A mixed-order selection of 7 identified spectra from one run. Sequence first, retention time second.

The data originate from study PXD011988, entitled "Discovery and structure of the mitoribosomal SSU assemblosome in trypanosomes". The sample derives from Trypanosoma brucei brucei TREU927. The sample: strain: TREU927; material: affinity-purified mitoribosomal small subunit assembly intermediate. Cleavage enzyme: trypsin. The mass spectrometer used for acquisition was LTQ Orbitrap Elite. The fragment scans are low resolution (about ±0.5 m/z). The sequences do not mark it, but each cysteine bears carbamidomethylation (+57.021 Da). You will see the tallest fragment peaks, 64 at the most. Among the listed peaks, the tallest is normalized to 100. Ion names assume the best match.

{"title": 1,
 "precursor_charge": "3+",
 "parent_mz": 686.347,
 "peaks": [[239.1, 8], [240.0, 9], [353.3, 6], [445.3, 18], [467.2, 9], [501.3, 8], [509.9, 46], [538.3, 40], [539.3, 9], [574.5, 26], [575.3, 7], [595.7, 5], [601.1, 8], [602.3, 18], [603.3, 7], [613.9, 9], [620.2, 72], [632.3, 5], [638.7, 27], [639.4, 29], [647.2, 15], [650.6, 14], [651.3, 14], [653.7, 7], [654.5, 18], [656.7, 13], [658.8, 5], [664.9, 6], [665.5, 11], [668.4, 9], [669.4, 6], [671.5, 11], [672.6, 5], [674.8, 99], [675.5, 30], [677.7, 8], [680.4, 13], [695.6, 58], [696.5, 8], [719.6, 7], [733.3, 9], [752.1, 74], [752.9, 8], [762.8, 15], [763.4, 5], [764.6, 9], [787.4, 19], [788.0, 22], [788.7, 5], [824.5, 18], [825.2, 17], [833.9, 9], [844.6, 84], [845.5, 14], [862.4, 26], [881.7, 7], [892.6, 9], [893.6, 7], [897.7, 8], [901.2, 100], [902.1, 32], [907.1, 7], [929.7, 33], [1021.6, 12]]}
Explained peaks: 602.3 [y5] | 733.3 [y6] | 445.3 [y7^2] | 509.9 [y8^2] | 574.5 [y9^2] | 638.7 [y10^2] | 695.6 [y11^2] | 752.1 [y12^2] | 787.4 [y13^2] | 844.6 [y14^2] | 901.2 [y15^2] | 601.1 [y15^3] | 668.4 [b6] | 239.1 [b2-H2O] | 240.0 [b2-NH3] | 353.3 [b3-NH3] | 467.2 [b4-NH3] | 538.3 [b5-NH3] | 651.3 [b6-NH3] | 763.4 [b7-H2O] | 1021.6 [b9-H2O] | 897.7 [b15-H2O^2] | 680.4 [parent-H2O^3] | 539.3 [b5-NH3+i] | 603.3 [y5+i]
Shortlist:
1. QQLNALLEEERMPMQAR (prob. 99%)
Retention time: 40.6 min

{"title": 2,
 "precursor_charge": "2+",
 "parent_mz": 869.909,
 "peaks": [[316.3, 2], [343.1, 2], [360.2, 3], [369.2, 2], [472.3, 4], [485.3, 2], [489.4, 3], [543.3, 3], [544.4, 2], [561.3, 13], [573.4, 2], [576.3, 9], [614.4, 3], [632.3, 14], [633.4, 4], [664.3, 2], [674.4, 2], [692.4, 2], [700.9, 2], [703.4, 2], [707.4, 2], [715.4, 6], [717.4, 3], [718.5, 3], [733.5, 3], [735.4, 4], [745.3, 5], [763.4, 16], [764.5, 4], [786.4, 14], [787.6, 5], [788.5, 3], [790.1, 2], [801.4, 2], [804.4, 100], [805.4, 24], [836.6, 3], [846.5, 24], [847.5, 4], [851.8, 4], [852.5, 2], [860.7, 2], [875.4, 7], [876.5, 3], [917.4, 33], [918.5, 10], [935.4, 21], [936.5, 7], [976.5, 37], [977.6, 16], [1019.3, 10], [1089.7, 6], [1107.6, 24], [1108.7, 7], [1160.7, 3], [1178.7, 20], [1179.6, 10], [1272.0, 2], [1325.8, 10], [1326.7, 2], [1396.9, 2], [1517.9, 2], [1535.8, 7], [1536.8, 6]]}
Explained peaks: 360.2 [y4] | 489.4 [y5] | 576.3 [y6] | 707.4 [y7] | 804.4 [y8] | 875.4 [y9] | 976.5 [y10] | 1107.6 [y11] | 1178.7 [y12] | 1325.8 [y13] | 343.1 [b4] | 561.3 [b6] | 632.3 [b7] | 763.4 [b8] | 935.4 [b10] | 1535.8 [b16] | 472.3 [y5-NH3] | 786.4 [y8-H2O] | 1089.7 [y11-H2O] | 1160.7 [y12-H2O] | 543.3 [b6-H2O] | 614.4 [b7-H2O] | 745.3 [b8-H2O] | 846.5 [b9-H2O] | 917.4 [b10-H2O] | 735.4 [a8] | 633.4 [b7+i] | 764.5 [b8+i] | 787.6 [y8-H2O+i] | 805.4 [y8+i] | 847.5 [b9-H2O+i] | 876.5 [y9+i] | 918.5 [b10-H2O+i] | 936.5 [b10+i] | 977.6 [y10+i] | 1108.7 [y11+i] | 1179.6 [y12+i] | 1326.7 [y13+i] | 1536.8 [b16+i]
Shortlist:
1. AAAEAFAMTAPMSEGVGK (prob. 99%)
Retention time: 40.9 min

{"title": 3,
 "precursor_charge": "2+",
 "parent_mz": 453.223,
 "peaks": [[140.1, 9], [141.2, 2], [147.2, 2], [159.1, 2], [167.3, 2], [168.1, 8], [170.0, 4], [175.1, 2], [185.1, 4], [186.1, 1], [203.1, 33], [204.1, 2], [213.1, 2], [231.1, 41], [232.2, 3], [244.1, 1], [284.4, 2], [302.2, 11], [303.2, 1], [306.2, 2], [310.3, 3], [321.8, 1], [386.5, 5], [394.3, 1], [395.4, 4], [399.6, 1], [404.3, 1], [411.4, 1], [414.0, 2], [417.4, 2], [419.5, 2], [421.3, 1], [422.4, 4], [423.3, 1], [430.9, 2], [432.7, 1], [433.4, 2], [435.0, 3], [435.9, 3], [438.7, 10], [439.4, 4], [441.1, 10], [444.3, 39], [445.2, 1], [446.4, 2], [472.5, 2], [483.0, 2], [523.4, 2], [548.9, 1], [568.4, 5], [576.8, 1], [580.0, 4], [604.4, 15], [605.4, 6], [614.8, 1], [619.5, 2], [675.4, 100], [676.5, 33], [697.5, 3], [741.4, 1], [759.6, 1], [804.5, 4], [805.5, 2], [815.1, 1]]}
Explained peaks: 310.3 [y2] | 604.4 [y4] | 675.4 [y5] | 804.5 [y6] | 231.1 [b2] | 302.2 [b3] | 203.1 [a2] | 568.4 [a5] | 444.3 [parent-H2O^2] | 605.4 [y4+i] | 676.5 [y5+i] | 805.5 [y6+i]
Shortlist:
1. TEAFFYK (prob. 98%)
Retention time: 23.7 min

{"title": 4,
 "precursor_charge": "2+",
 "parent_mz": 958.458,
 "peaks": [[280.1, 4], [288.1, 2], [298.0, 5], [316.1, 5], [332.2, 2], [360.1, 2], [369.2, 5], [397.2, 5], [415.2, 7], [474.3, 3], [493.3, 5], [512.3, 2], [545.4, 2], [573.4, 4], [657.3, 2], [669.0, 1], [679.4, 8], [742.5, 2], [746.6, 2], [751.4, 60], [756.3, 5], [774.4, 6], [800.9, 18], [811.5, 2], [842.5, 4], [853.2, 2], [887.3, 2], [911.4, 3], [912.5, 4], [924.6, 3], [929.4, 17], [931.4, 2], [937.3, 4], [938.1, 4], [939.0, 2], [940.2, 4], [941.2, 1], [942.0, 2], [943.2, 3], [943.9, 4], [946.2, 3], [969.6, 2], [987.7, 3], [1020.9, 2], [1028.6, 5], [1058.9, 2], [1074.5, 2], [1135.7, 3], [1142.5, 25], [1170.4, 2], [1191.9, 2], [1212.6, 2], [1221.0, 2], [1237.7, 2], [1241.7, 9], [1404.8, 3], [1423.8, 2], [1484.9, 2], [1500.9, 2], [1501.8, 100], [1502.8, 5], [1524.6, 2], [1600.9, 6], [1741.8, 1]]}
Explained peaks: 493.3 [y4] | 679.4 [y5] | 842.5 [y6] | 929.4 [y7] | 1028.6 [y8] | 1142.5 [y9] | 1241.7 [y10] | 1404.8 [y11] | 1501.8 [y12] | 751.4 [y12^2] | 1600.9 [y13] | 800.9 [y13^2] | 316.1 [b2] | 415.2 [b3] | 512.3 [b4] | 774.4 [b6] | 987.7 [b8] | 1074.5 [b9] | 1237.7 [b10] | 1423.8 [b11] | 911.4 [y7-H2O] | 912.5 [y7-NH3] | 742.5 [y12-H2O^2] | 298.0 [b2-H2O] | 397.2 [b3-H2O] | 657.3 [b5-H2O] | 756.3 [b6-H2O] | 969.6 [b8-H2O] | 1502.8 [y12+i]
Shortlist:
1. EWVPYVNVSYWTMNK (prob. 99%)
Retention time: 69.3 min

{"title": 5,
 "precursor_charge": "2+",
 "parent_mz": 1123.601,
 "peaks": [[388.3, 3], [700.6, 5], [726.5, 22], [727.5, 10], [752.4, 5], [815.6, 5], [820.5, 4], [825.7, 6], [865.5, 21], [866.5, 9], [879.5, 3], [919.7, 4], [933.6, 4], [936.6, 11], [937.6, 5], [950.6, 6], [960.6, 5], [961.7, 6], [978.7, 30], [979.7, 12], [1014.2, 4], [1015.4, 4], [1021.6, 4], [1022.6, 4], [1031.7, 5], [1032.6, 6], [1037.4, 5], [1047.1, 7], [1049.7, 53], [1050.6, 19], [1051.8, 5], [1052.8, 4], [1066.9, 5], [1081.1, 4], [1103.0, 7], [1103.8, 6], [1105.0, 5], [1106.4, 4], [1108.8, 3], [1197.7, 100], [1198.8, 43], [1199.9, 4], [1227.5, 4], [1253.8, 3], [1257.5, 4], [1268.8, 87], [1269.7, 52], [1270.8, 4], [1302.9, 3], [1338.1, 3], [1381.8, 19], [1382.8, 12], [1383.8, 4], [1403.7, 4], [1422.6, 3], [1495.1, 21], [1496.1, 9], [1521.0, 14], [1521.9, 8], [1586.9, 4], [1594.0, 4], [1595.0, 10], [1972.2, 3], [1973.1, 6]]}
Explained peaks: 388.3 [y3] | 726.5 [y6] | 825.7 [y7] | 1197.7 [y10] | 1268.8 [y11] | 1381.8 [y12] | 1594.0 [y14] | 752.4 [b6] | 865.5 [b7] | 978.7 [b8] | 1049.7 [b9] | 1521.0 [b13] | 1972.2 [b17] | 960.6 [b8-H2O] | 961.7 [b8-NH3] | 1031.7 [b9-H2O] | 1032.6 [b9-NH3] | 1403.7 [b12-H2O] | 950.6 [a8] | 1021.6 [a9] | 727.5 [y6+i] | 866.5 [b7+i] | 979.7 [b8+i] | 1050.6 [b9+i] | 1198.8 [y10+i] | 1269.7 [y11+i] | 1382.8 [y12+i] | 1521.9 [b13+i]
Shortlist:
1. YDQFVVLIAPCDVPQLIQK (prob. 99%)
Retention time: 74.8 min

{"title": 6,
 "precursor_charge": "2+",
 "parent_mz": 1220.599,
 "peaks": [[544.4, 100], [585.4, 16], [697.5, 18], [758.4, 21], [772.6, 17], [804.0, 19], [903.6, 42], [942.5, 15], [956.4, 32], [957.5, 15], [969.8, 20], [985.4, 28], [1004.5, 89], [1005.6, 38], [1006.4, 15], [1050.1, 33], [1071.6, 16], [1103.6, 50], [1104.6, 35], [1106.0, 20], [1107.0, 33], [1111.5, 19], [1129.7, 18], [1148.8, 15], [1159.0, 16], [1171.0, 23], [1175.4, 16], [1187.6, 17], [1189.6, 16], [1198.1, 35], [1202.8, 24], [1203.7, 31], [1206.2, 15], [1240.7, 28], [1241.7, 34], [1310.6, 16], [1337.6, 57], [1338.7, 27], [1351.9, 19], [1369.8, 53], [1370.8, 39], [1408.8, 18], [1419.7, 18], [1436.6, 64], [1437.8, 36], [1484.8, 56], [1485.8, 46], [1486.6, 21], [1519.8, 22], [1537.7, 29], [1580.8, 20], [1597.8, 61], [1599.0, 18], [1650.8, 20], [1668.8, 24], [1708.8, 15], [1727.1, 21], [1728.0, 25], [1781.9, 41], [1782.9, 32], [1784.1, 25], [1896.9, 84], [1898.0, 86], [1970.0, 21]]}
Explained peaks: 544.4 [y5] | 772.6 [y7] | 903.6 [y8] | 1004.5 [y9] | 1103.6 [y10] | 1240.7 [y11] | 1369.8 [y12] | 1484.8 [y13] | 1597.8 [y14] | 1727.1 [y15] | 1106.0 [y19^2] | 585.4 [b5] | 956.4 [b8] | 1071.6 [b9] | 1337.6 [b11] | 1436.6 [b12] | 1537.7 [b13] | 1668.8 [b14] | 1781.9 [b15] | 1896.9 [b16] | 1580.8 [y14-NH3] | 697.5 [b6-NH3] | 1419.7 [b12-NH3] | 1519.8 [b13-H2O] | 1650.8 [b14-H2O] | 957.5 [b8+i] | 1005.6 [y9+i] | 1104.6 [y10+i] | 1338.7 [b11+i] | 1370.8 [y12+i] | 1437.8 [b12+i] | 1485.8 [y13+i] | 1728.0 [y15+i] | 1782.9 [b15+i] | 1898.0 [b16+i]
Shortlist:
1. NDIELEELDEHVTMLDGLVQK (prob. 99%)
Retention time: 69.1 min

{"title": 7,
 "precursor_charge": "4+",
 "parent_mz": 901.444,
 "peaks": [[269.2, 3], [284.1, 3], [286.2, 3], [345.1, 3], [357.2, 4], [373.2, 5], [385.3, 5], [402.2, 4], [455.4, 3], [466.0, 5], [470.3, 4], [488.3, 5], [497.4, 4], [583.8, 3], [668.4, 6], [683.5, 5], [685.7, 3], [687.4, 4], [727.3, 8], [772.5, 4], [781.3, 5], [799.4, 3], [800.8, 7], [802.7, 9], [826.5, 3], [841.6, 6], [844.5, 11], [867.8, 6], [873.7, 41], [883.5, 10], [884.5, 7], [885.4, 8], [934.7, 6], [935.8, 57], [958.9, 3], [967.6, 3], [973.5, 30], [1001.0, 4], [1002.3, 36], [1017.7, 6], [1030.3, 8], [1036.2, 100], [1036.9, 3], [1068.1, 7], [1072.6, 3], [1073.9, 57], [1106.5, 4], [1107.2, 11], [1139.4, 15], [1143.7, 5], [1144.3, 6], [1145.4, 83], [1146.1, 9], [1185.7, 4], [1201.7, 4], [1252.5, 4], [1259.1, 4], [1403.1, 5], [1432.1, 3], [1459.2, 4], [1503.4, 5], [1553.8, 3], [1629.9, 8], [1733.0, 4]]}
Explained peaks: 402.2 [y3] | 687.4 [y5] | 802.7 [y6] | 844.5 [y21^3] | 935.8 [y23^3] | 973.5 [y24^3] | 1002.3 [y25^3] | 1036.2 [y26^3] | 1073.9 [y27^3] | 1145.4 [y29^3] | 799.4 [b8] | 1072.6 [b10] | 668.4 [b7-H2O] | 357.2 [a4] | 470.3 [a5] | 873.7 [y22^3 or y7] | 1030.3 [y26-NH3^3 or y26-H2O^3] | 1139.4 [y29-NH3^3 or y29-H2O^3]
Shortlist:
1. AVDVITSLWSMNYDVEDDKHVAQLADWVVQR (prob. 99%)
Retention time: 82.9 min